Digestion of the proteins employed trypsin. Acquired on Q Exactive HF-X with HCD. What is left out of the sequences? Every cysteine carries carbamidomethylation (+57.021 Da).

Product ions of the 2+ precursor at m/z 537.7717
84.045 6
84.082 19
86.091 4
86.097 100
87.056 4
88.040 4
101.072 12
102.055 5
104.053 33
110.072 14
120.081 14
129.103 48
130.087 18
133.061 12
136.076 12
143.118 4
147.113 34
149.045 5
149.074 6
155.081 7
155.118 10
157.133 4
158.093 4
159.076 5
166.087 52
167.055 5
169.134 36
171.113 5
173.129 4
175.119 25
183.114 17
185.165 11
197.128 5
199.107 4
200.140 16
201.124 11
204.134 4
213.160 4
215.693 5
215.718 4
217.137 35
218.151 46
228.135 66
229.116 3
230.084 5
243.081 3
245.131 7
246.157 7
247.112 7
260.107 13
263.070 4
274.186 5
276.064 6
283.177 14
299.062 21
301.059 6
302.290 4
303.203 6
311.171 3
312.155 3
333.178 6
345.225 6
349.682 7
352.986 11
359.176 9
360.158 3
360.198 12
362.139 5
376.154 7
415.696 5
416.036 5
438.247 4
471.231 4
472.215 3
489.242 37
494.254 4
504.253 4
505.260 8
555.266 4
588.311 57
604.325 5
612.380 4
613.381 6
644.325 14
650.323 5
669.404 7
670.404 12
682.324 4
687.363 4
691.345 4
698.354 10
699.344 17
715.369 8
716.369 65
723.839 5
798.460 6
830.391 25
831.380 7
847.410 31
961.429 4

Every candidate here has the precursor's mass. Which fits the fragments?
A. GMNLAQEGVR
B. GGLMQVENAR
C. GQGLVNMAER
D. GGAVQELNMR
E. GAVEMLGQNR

GGLMQVENAR, listed as B. Matching the b and y ions to the spectrum gives 3 for A, 9 for B, 1 for C, 1 for D and 3 for E.

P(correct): 0.99
Peak identities:
Imm-E-H2O	84.045
Imm-L/I	86.097
a2	87.056
Imm-Q	101.072
Imm-E	102.055
Imm-M	104.053
internal GL-CO	143.118
y1-NH3	158.093
internal GL	171.113
y1	175.119
a3	200.140
internal LM-CO	217.137
b3	228.135
internal LM	245.131
y2	246.157
internal MQ	260.107
y6-H2O++	349.682
b4	359.176
y3	360.198
y7-NH3++	415.696
y4-H2O	471.231
y4-NH3	472.215
y4	489.242
y5	588.311
y6-H2O	698.354
y6-NH3	699.344
y6	716.369
y7-NH3	830.391
y7	847.410